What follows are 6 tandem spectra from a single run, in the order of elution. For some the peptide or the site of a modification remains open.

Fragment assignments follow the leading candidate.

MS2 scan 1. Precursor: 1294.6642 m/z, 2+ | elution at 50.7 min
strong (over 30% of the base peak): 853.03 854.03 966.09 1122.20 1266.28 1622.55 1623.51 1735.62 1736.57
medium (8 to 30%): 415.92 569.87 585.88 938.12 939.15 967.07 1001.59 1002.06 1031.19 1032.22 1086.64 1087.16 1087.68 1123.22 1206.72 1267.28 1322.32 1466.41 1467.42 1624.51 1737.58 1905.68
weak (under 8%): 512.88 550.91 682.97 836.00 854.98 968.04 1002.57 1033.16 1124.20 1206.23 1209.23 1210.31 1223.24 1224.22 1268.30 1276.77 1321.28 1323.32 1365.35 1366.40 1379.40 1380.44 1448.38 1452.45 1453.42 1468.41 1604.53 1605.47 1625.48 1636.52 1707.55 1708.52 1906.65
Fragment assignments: 512.88 = y5+, 569.87 = y6+ +G, 1122.20 = y12+, 1209.23 = y13+ +S, 1266.28 = y14+ +G, 1365.35 = y15+ +V, 1452.45 = y16+ +S, 1622.55 = y18+ +P(ox)G, 1735.62 = y19+ +L, 1002.06 = y22++ +PP(ox)G, 1087.16 = y24++ +P(ox)G, 585.88 = b4+, 966.09 = b8+, 1223.24 = b11+ +P(ox)GS, 1322.32 = b12+ +V, 1379.40 = b13+ +G, 1466.41 = b14+ +S, 1636.52 = b16+ +P(ox)G, 1604.53 = y18-H2O+, 1605.47 = y18-NH3+, 1206.23 = b11-NH3+, 1448.38 = b14-H2O+, 938.12 = a8+, 1707.55 = a17+, 415.92 = y4+ or b2+, 853.03 = b7+ or y9+, 1905.68 = y21+ or b19+, 967.07 = b8+ isotope, 1123.22 = y12+ isotope, 1210.31 = y13+ isotope, 1224.22 = b11+ isotope, 1267.28 = y14+ isotope, 1323.32 = b12+ isotope, 1366.40 = y15+ isotope, 1380.44 = b13+ isotope, 1453.42 = y16+ isotope, 1467.42 = b14+ isotope, 1623.51 = y18+ isotope, 1736.57 = y19+ isotope
Putative IDs:
- (tmt)-GEP(ox)GPP(ox)GLP(ox)GSVGSP(ox)GVP(ox)GIGPP(ox)GAR | 0.60
- (tmt)-GEP(ox)GPP(ox)GLP(ox)GSVGSP(ox)GVP(ox)GIGP(ox)PGAR | 0.05
- something unlisted | 0.35
The peaks do not settle the modification site.
Observed mass: 2587.314 Da

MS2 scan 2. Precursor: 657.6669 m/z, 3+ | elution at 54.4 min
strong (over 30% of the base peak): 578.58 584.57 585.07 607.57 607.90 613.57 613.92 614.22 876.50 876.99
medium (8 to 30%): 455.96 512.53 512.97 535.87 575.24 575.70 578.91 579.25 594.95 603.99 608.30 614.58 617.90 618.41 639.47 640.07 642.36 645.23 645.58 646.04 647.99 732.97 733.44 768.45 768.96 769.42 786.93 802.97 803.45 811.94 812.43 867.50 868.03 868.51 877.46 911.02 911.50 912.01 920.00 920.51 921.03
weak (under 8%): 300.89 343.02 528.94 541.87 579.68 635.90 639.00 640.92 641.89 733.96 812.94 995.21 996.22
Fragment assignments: 575.24 = y10++, 639.47 = y11++ +Q, 618.41 = b8++, 733.44 = b10++ +TE, 768.96 = b11++ +A, 812.43 = b12++ +S, 876.99 = b13++ +E, 585.07 = b13+++, 920.51 = b14++ +S, 614.22 = b14+++
Putative IDs:
- (tmt)-MPHVQYIHTEASESL | 0.80
- something unlisted | 0.20
Observed mass: 1969.979 Da

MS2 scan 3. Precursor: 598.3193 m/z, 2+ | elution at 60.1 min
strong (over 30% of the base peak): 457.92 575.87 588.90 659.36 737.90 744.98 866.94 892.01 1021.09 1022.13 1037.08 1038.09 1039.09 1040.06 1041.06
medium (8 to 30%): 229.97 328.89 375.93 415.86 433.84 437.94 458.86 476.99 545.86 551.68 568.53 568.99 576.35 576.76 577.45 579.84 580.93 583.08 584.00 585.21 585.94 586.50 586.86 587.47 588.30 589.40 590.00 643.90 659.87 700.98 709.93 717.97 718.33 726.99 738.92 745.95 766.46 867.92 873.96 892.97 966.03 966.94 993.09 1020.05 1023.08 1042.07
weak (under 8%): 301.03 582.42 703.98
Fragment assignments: 737.90 = y5+, 866.94 = y6+ +E, 328.89 = b1+ +(tmt)-V, 457.92 = b2+ +E, 643.90 = b3+ +W, 744.98 = b4+ +T, 892.01 = b5+ +F, 1021.09 = b6+ +Q(deam), 726.99 = b4-H2O+, 301.03 = a1+, 433.84 = y3-NH3+ or y6++, 588.90 = precursor-H2O++, 458.86 = b2+ isotope, 738.92 = y5+ isotope, 745.95 = b4+ isotope, 867.92 = y6+ isotope, 892.97 = b5+ isotope, 1022.13 = b6+ isotope
Putative IDs:
- (tmt)-VEWTFQ(deam)R | 0.90
PTMs: a TMT 6/10/11-plex tag on the N-terminus and deamidation on Q6
Backbone bonds with an ion: 6 of 6
Protein: Semaphorin-3B (SEMA3B, Q13214)
Observed mass: 1194.624 Da

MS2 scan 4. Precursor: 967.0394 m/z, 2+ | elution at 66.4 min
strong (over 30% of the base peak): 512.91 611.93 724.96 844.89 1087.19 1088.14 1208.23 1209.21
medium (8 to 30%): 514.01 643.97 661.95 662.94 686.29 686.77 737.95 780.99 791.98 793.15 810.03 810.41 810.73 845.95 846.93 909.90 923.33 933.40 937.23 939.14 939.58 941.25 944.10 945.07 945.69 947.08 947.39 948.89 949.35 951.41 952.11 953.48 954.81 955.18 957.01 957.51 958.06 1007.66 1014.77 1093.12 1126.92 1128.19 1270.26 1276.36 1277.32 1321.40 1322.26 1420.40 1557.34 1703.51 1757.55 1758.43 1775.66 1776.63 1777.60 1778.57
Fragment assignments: 662.94 = y4+, 791.98 = y5+ +E, 939.14 = y6+ +F, 1208.23 = y9+ +PTA, 1321.40 = y10+ +L, 1420.40 = y11+ +V, 512.91 = b3+ +(tmt)-PGE, 611.93 = b4+ +V, 724.96 = b5+ +L, 923.33 = b7+ +PT, 1270.26 = b10+ +AFE, 1557.34 = b13+ +ASE, 1093.12 = y8-H2O+, 514.01 = b3+ isotope, 1209.21 = y9+ isotope, 1322.26 = y10+ isotope
Putative IDs:
- (tmt)-PGEVLPTAFEASEK(tmt) | 0.99
PTMs: a TMT 6/10/11-plex tag on the N-terminus and a TMT 6/10/11-plex tag on K14
Backbone bonds with an ion: 8 of 13
Protein: Tubulointerstitial nephritis antigen-like (TINAGL1, Q9GZM7)
Observed mass: 1932.064 Da

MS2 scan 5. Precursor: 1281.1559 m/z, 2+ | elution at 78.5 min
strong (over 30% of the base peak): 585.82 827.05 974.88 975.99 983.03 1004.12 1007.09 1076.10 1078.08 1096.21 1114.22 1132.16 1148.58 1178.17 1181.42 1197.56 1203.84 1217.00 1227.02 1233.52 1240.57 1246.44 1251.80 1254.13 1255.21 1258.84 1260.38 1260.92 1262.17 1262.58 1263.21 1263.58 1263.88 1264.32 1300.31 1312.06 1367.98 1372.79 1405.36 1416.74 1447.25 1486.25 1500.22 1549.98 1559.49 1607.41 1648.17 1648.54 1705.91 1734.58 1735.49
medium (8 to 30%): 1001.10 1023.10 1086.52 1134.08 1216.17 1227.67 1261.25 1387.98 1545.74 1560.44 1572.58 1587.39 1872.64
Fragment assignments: 1132.16 = y10+, 1447.25 = y12+ +WE, 1734.58 = y15+ +SSL, 827.05 = b5+, 1001.10 = b7+ +SS, 1114.22 = b8+ +L, 1300.31 = b9+ +W, 1872.64 = b14+, 1096.21 = b8-H2O+, 1086.52 = a8+, 1735.49 = y15+ isotope
Putative IDs:
- (tmt)-VQEQLSSLWEENQ(deam)ALATQTR | 0.15
- (tmt)-VQEQLSSLWEEN(deam)QALATQTR | 0.15
- (tmt)-VQEQLSSLWEENQALATQ(deam)TR | 0.05
- something unlisted | 0.65
The peaks do not settle the modification site.
Observed mass: 2560.297 Da

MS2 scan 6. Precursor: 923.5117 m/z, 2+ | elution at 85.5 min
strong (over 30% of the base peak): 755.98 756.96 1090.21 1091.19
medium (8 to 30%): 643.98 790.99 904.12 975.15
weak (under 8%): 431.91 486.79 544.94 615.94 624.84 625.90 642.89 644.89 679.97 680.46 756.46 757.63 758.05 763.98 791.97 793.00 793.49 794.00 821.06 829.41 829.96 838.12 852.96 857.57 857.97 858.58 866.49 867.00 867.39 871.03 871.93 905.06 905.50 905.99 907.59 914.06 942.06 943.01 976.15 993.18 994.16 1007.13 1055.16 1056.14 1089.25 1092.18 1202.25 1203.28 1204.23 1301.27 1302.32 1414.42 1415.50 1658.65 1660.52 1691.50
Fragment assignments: 486.79 = y4+, 642.89 = y5+ +R, 755.98 = y6+ +L, 871.03 = y7+ +D, 942.06 = y8+ +A, 1055.16 = y9+ +L, 1202.25 = y10+ +F, 1301.27 = y11+ +V, 1414.42 = y12+ +L, 431.91 = b2+ +(tmt)-SD, 544.94 = b3+ +L, 643.98 = b4+ +V, 790.99 = b5+ +F, 904.12 = b6+ +L, 975.15 = b7+ +A, 1090.21 = b8+ +D, 1203.28 = b9+ +L, 914.06 = precursor-H2O++, 644.89 = b4+ isotope, 791.97 = b5+ isotope, 871.93 = y7+ isotope, 905.06 = b6+ isotope, 943.01 = y8+ isotope, 976.15 = b7+ isotope, 1056.14 = y9+ isotope, 1091.19 = b8+ isotope, 1204.23 = b9+ isotope, 1302.32 = y11+ isotope, 1415.50 = y12+ isotope
Putative IDs:
- (tmt)-SDLVFLADLRPEEI | 0.99
PTMs: a TMT 6/10/11-plex tag on the N-terminus
Backbone bonds with an ion: 9 of 13
Protein: Carbohydrate sulfotransferase 14 (CHST14, Q8NCH0)
Observed mass: 1845.009 Da

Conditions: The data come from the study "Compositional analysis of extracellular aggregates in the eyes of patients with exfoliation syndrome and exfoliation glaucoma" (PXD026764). Sample: Homo sapiens. Lens capsule and aqueous humor from cataract surgery patients with exfoliation syndrome or exfoliation glaucoma were compared with cataract controls using TMT proteomics. The aim was to define the composition of exfoliation material and find biomarkers. Capsules decellularized, lysed in SDS, S-trap trypsin digestion, TMT 11-plex labeling, pH 9 reversed-phase step elution by ACN percentage, then low-pH C18 nanoLC on Orbitrap Fusion with MS3 reporter detection. The sample: material: lens capsule; fraction: 23% acetonitrile elution step. Digestion enzyme: trypsin. Spectra were acquired by CID fragmentation; the instrument was Orbitrap Fusion. Fragment tolerance: 0.5 m/z.